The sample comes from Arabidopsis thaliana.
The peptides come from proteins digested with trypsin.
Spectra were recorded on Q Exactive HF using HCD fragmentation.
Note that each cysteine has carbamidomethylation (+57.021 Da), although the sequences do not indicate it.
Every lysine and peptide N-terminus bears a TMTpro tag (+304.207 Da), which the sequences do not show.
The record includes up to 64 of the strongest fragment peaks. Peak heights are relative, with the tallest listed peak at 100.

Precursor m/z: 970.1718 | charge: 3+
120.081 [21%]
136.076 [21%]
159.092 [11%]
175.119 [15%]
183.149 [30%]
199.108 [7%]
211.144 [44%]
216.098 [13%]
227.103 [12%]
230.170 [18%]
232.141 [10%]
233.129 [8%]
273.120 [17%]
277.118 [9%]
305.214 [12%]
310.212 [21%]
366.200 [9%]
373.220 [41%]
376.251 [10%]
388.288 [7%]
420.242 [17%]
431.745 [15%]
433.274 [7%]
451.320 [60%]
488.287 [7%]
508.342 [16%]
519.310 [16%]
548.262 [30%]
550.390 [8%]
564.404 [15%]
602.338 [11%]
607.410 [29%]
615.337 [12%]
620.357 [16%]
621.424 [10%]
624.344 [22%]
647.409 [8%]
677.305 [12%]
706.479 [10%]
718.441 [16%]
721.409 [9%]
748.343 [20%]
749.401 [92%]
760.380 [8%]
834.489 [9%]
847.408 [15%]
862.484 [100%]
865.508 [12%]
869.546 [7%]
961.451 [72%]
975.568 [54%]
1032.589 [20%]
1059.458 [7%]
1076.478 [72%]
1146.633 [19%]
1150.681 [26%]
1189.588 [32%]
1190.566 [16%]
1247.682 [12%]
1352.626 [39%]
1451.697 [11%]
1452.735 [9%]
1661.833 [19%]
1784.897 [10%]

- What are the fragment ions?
  175.119 is y1 +R | 232.141 is y2 +G | 548.262 is y5 +GCV | 677.305 is y6 +E | 748.343 is y7 +A | 847.408 is y8 +V | 961.451 is y9 +N | 1076.478 is y10 +N[+0.9840] | 1352.626 is y12 +YL | 1451.697 is y13 +V | 1661.833 is y15 +PL | 420.242 is b1 +D | 519.310 is b2 +V | 620.357 is b3 +T | 749.401 is b4 +E | 862.484 is b5 +L | 975.568 is b6 +I | 1032.589 is b7 +G | 1146.633 is b8 +N | 1247.682 is b9 +T | 1059.458 is y10-NH3 | 721.409 is a4 | 834.489 is a5 | 183.149 is internal-PL-CO | 199.108 is internal-TP | 211.144 is internal-PL | 216.098 is internal-NT | 273.120 is internal-GNT | 310.212 is internal-PLV | 136.076 is immonium Y | 305.214 is tag ion

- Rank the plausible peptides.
  DVTELIGNTPLVYLN[+0.9840]NVAEGCVGR
Est. probability: 0.95